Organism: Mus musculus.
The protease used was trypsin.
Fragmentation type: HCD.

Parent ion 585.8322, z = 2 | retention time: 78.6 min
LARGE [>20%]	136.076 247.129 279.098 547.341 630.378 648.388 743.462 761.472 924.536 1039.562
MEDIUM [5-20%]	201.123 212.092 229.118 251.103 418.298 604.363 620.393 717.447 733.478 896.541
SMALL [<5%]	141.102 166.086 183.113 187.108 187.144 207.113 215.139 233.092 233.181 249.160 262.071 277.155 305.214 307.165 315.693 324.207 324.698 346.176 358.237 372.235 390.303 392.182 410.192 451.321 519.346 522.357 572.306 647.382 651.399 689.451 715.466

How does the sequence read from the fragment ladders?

The neutral mass is 1169.650 Da for the 2+ precursor at m/z 585.8322.

b series, reading in from the N-terminus, initial value a proton (1.007):
b1 418.298: +417.291 = L/I with the terminal +304.21
b2 547.341: +129.043 = E
b3 648.388: +101.047 = T
b4 761.472: +113.084 = L/I
b5 924.536: +163.064 = Y
b6 1039.562: +115.026 = D
Final b -> MH+ less water: 113.08 = L/I

The sequence assigned to this spectrum is [+304.2071]-LETLYDL, and its computed mass is 1169.650 Da. The mass differences alone cannot distinguish L from I.

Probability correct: 99%
Annotated peaks:
136.076  Y immonium
187.144  internal TL-CO
215.139  internal TL
229.118  y2-H2O
247.129  y2
249.160  internal LY-CO
251.103  internal YD-CO
277.155  internal LY
279.098  internal YD
305.214  cleaved tag
390.303  a1
392.182  y3-H2O
410.192  y3
418.298  b1
519.346  a2
547.341  b2
620.393  a3
630.378  b3-H2O
648.388  b3
733.478  a4
743.462  b4-H2O
761.472  b4
896.541  a5
924.536  b5
1039.562  b6